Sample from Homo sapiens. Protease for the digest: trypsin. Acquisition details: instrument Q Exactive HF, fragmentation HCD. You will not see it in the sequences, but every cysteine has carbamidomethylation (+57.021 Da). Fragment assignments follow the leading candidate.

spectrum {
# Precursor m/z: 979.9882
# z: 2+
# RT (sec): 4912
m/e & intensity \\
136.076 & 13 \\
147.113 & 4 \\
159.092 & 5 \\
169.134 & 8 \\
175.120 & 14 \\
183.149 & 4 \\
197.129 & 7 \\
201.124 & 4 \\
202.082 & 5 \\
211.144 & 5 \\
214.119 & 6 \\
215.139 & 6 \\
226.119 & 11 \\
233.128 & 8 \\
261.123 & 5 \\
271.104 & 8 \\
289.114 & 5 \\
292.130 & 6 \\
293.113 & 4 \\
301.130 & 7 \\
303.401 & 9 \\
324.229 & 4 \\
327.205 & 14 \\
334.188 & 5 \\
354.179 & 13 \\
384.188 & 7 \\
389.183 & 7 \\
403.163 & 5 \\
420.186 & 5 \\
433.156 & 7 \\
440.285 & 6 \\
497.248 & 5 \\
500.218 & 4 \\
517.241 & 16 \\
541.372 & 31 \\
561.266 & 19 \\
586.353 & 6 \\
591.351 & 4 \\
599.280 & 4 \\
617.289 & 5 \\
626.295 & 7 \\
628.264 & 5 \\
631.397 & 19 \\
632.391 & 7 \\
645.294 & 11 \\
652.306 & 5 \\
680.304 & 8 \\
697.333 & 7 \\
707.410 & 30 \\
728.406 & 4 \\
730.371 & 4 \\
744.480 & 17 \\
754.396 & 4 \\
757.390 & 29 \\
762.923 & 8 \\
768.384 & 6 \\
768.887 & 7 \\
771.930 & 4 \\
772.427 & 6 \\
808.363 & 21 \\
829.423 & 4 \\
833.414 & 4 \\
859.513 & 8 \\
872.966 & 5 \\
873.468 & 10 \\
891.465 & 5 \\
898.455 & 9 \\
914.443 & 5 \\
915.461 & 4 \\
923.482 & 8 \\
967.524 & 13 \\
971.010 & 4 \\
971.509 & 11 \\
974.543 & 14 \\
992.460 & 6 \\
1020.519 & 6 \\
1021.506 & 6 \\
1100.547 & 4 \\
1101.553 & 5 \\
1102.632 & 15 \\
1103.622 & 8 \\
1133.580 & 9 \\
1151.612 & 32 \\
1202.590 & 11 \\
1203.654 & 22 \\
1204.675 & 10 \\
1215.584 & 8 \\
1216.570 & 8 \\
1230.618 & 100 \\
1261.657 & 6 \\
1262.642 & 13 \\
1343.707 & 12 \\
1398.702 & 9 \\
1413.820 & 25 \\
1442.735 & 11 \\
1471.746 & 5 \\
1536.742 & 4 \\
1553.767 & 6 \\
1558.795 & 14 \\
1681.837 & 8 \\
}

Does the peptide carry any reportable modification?
No modification to report.

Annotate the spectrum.
561.266 y4 | 757.390 y6 | 967.524 y8 | 1151.612 y10 | 1442.735 y12 | 898.455 y15^2+ | 261.123 b2 | 389.183 b3 | 517.241 b4 | 680.304 b5 | 808.363 b6 | 1202.590 b10 | 1398.702 b12 | 768.384 b13^2+ | 914.443 b15^2+ | 1261.657 y11-H2O | 1262.642 y11-NH3 | 1553.767 y13-NH3 | 1681.837 y14-NH3 | 500.218 b4-NH3 | 233.128 a2 | 652.306 a5 | 334.188 int. PVH | 354.179 int. PQQ | 420.186 int. QQY | 497.248 int. PVHY | 591.351 int. PSPLPV | 626.295 int. PVHYE | 136.076 immonium Y | 768.887 b13^2+ isotope

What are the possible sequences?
{"YPQQYQPSPLPVHYEL": "99%"}